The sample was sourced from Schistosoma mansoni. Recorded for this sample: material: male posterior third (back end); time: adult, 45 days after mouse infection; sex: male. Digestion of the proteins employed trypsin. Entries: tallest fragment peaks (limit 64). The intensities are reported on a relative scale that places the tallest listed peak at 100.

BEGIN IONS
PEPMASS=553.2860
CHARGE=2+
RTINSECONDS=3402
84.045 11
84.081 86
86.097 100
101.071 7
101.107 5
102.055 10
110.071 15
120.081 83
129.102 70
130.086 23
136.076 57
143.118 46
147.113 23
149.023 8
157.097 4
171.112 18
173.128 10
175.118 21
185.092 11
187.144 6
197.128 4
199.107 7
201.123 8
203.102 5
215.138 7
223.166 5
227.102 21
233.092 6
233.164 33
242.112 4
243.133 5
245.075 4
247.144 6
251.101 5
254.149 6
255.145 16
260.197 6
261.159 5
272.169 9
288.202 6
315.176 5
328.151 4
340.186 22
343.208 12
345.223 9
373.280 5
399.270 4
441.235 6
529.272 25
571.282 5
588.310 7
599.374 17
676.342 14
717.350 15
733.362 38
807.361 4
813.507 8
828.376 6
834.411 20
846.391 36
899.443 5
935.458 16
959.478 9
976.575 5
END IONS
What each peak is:
- y1 +R, 175.118
- y2 +P, 272.169
- y3 +A, 343.208
- y5 +GE, 529.272
- y6 +F, 676.342
- y7 +G, 733.362
- y9 +TT, 935.458
- b2 +GI, 171.112
- y2-NH3, 255.145
- b3-H2O, 254.149
- a2, 143.118
- E-H2O immonium, 84.045
- L/I immonium, 86.097
- E immonium, 102.055
- F immonium, 120.081
Possible sequences:
#1 GITTGFGEAPR (near certain)
Mods: none | Molecular formula: C48H76N14O16 | Error: +1.0 ppm | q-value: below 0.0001 | Species: Schistosoma mansoni